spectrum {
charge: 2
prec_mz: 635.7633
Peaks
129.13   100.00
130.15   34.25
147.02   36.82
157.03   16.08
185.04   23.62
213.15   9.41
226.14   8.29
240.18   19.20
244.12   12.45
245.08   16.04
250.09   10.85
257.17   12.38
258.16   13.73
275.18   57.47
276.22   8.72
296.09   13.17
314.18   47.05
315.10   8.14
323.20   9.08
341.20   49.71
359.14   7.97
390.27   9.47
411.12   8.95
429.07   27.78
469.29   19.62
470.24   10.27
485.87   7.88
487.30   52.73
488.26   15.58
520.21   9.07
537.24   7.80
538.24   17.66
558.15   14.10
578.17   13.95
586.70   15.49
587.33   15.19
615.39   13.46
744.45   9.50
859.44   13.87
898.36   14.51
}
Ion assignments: 147.02 is y1, 275.18 is y2, 390.27 is y3, 487.30 is y4, 615.39 is y5, 744.45 is y6, 859.44 is y7, 129.13 is y1-H2O, 257.17 is y2-H2O, 258.16 is y2-NH3, 469.29 is y4-H2O, 485.87 is y8-H2O++, 185.04 is b2-H3PO4, 314.18 is b3-H3PO4, 429.07 is b4-H3PO4, 558.15 is b5-H3PO4, 898.36 is b8-H3PO4, 586.70 is precursor-H3PO4++, 488.26 is y4 M+1
Rank 1: S(ph)DEDEKPDKK (confident, 99%)
Theoretical neutral mass: 1269.5126 Da
Matched intensity: 62%
Cleavages seen: 7 of 9
Protein match: Transcription elongation factor A protein-like 3 (Tceal3, Q8R0A5)
Residues: 30-39
Neutral mass: 1269.512 Da

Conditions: Organism of origin: Mus musculus. MS used: Orbitrap Fusion Lumos. Fragment masses are of low resolution, good to about 0.5 m/z.